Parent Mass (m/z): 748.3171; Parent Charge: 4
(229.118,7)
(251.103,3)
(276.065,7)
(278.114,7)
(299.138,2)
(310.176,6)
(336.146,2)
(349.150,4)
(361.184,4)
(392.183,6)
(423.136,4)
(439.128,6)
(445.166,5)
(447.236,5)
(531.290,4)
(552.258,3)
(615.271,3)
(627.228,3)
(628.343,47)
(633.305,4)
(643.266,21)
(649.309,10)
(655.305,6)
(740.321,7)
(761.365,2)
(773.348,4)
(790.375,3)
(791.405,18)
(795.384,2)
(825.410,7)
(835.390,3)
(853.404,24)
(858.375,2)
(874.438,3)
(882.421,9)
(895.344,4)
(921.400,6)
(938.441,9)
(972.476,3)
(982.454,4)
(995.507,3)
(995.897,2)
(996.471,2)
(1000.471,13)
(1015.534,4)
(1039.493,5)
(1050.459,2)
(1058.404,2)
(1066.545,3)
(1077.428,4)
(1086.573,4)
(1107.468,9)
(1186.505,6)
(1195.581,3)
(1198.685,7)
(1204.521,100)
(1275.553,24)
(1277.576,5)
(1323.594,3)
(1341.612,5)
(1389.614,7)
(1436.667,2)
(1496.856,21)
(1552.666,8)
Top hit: TPHFC[Carbamidomethyl]PLFC[Carbamidomethyl]DYYNAPGEC[Carbamidomethyl]QWHYK [99%]
Mods: carbamidomethylation on C5, carbamidomethylation on C9 and carbamidomethylation on C18
Precursor mass error: -0.6 ppm
Bond coverage: 13 of 22
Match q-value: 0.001
Protein's organism: Danio rerio
What each peak is: 276.07 is int(C[Carbamidomethyl]D) | 278.11 is int(YN) | 310.18 is y2 | 349.15 is int(YNA) | 423.14 is int(FC[Carbamidomethyl]D) | 439.13 is int(C[Carbamidomethyl]DY) | 445.17 is int(HFC[Carbamidomethyl]) | 447.24 is y3 | 615.27 is a5 | 643.27 is b5 | 740.32 is b6 | 761.37 is y5 | 825.41 is a7 | 835.39 is b7-H2O | 853.40 is b7 | 858.38 is y13^2 | 921.40 is y6 | 972.48 is a8 | 982.45 is b8-H2O | 995.90 is y15^2 | 1000.47 is b8 | 1107.47 is y8 | 1186.51 is y9-H2O | 1204.52 is y9 | 1389.61 is y11 | 1552.67 is y12

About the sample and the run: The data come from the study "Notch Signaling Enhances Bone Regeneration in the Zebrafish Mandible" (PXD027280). The sample derives from Danio rerio. Experimental condition: material: regenerating mandible tissue. Proteolysis: trypsin. Instrument for these spectra: Q Exactive HF. Fragment peaks have been charge-reduced to 1+ wherever their charge could be determined.